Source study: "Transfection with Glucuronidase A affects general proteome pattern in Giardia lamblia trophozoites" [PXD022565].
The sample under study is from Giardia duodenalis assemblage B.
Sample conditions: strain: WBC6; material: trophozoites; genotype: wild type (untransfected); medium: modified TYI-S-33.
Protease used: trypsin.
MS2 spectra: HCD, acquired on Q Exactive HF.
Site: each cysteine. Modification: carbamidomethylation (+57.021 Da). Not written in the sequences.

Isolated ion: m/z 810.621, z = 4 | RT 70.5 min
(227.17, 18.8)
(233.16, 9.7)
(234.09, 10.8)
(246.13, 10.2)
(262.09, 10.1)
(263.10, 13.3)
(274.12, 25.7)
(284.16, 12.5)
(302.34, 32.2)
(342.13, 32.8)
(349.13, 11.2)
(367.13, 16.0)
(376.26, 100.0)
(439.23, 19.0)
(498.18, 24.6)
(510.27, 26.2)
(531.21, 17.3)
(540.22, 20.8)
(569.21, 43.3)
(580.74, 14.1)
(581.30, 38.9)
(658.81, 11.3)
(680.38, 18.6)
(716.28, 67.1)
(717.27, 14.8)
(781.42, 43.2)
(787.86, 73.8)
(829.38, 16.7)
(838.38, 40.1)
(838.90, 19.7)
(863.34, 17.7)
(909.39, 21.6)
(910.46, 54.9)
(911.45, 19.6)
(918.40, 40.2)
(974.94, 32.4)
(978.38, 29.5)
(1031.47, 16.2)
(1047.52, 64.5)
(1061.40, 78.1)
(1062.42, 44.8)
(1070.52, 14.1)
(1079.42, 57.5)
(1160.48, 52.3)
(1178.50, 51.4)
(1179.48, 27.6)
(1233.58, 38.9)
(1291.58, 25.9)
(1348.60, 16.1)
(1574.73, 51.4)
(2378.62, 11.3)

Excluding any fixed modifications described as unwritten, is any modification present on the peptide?
Negative.

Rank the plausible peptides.
NDHMAFFDTVILCTPEDWHETVAAYTR (confidence 0.99)

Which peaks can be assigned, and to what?
b(9)-H2O 1061.40
y(13) 2+ 787.86
b(6) 716.28
y(9) 1047.52
b(9) 1079.42
y(8) 910.46
b(10)-H2O 1160.48
b(10) 1178.50
y(13) 1574.73
b(5) 569.21
y(7) 781.42
y(15) 2+ 918.40
y(14) 2+ 838.38
y(5) 581.30
y(10) 1233.58
internal PED 342.13
y(16) 2+ 974.94
b(8) 978.38
y(4) 510.27
b(11) 1291.58
internal LC 274.12
b(4) 498.18
y(15)-H2O 2+ 909.39
b(9) 2+ 540.22
y(3) 439.23
internal IL 227.17
y(6) 680.38
b(7) 863.34
b(9)-H2O 2+ 531.21
y(14)-H2O 2+ 829.38
y(17) 2+ 1031.47
y(11) 1348.60
b(3) 367.13
b(10)-H2O 2+ 580.74
internal FD 263.10
b(3)-H2O 349.13
internal CT-CO 234.09
internal LC-CO 246.13
internal CT 262.09